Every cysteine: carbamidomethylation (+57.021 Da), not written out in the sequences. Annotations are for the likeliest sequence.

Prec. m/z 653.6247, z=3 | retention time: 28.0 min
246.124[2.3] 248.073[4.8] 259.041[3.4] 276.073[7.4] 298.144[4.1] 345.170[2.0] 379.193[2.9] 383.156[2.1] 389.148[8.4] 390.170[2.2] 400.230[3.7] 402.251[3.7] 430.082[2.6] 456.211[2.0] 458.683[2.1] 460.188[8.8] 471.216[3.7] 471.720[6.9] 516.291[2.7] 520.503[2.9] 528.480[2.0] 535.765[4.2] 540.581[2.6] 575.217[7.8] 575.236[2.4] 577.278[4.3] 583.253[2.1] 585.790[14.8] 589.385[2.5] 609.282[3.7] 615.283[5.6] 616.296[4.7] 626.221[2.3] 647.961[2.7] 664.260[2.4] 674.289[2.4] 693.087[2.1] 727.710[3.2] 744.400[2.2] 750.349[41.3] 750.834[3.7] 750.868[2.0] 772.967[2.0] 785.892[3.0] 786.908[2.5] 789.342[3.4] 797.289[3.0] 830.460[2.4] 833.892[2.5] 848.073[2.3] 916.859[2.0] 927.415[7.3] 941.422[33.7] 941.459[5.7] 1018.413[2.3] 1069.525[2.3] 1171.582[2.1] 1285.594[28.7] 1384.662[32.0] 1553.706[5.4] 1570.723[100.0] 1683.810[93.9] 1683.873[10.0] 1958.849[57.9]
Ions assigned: a2 = 248.07 | b3 = 389.15 | y3 = 402.25 | b4 = 460.19 | y7^2 = 471.22 | b5 = 575.22 | y9-NH3^2 = 577.28 | y9^2 = 585.79 | y15^3 = 615.28 | precursor-NH3^3 = 647.96 | b6 = 674.29 | y12^2 = 750.35 | y14-NH3^2 = 833.89 | y7 = 941.42 | y8 = 1069.53 | y10 = 1285.59 | y11 = 1384.66 | y13-NH3 = 1553.71 | y13 = 1570.72 | y14 = 1683.81
Interpretation: DCLADVDTKPAY[Phospho]QNLR (confidence 0.99)
Mods: phosphorylation on Y12 | Molecular formula: C79H128N23O31PS | Cleavages seen: 10 of 15 | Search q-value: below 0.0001 | Order not fixed by the main ion series: P10-Q13, N14-R16

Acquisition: Taxon: Homo sapiens. Recorded for this sample: strain: HEK293T; material: cell lysate; extract: TiO2 phosphopeptide enrichment. Proteolytic enzyme: trypsin.